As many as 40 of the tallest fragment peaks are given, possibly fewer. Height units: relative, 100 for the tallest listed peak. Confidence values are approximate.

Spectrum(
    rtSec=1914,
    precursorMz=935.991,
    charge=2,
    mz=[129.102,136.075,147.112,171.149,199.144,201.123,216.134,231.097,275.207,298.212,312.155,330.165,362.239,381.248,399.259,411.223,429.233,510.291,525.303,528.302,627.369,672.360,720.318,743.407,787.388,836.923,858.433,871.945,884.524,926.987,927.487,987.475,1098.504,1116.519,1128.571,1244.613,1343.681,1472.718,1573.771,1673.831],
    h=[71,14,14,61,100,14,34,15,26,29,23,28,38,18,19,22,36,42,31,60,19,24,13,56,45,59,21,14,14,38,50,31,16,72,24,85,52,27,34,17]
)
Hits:
1. VVVTEVKEEDAFYSKK | confident, 99%
PTMs: none; Formula: C85H135N19O28; Source protein: Nuclear pore complex protein Nup50 (NUP50, Q9UKX7); Protein positions: 347-362; Taxon: Homo sapiens; Observed mass: 1869.967 Da; Residues the ladder does not order: A11-F12
What each peak is: y1-H2O+ 129.102, immonium Y 136.075, y1+ 147.112, a2+ 171.149, b2+ 199.144, int VT 201.123, int SK 216.134, int TE 231.097, y2+ 275.207, b3+ 298.212, int VTE-H2O 312.155, int VTE 330.165, y3+ 362.239, b4-H2O+ 381.248, b4+ 399.259, int VVTE 429.233, b5-H2O+ 510.291, y4+ 525.303, b5+ 528.302, b6+ 627.369, y6+ 743.407, y13++ 787.388, y14++ 836.923, y7+ 858.433, prec-H2O++ 926.987, prec-H2O++ 13C 927.487, y8+ 987.475, y9-H2O+ 1098.504, y9+ 1116.519, b10+ 1128.571, y10+ 1244.613, y11+ 1343.681, y12+ 1472.718, y13+ 1573.771

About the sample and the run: The sample material stems from Homo sapiens. Protein cleavage by trypsin. Fragmentation = HCD.